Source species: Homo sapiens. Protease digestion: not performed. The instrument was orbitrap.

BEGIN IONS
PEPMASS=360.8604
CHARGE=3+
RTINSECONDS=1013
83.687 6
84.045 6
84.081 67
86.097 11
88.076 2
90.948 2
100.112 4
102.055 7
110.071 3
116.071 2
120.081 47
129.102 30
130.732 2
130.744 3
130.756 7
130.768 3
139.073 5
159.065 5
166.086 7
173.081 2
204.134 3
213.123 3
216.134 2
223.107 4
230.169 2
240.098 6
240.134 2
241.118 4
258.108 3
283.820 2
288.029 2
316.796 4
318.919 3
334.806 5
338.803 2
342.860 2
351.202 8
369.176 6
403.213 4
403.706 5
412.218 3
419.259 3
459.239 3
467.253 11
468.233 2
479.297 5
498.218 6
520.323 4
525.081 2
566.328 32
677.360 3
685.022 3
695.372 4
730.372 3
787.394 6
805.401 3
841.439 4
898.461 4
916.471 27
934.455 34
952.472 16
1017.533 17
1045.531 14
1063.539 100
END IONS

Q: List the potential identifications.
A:
1) KEQESKKGF (99%)

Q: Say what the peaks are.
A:
Imm-K-NH3	84.081
Imm-F	120.081
y8-H2O	934.455
y5	566.328
y8	952.472
y3	351.202
Imm-E	102.055
y1	166.086
Imm-E-H2O	84.045
b4-NH3	498.218
b3-NH3	369.176
y7-NH3²⁺	403.706
y4	479.297
y6	695.372
y7-H2O²⁺	403.213
b7-NH3	841.439
b8-NH3	898.461
y2	223.107
b2-NH3	241.118
y7²⁺	412.218
y6-H2O	677.360
b6	730.372
b2-H2O	240.134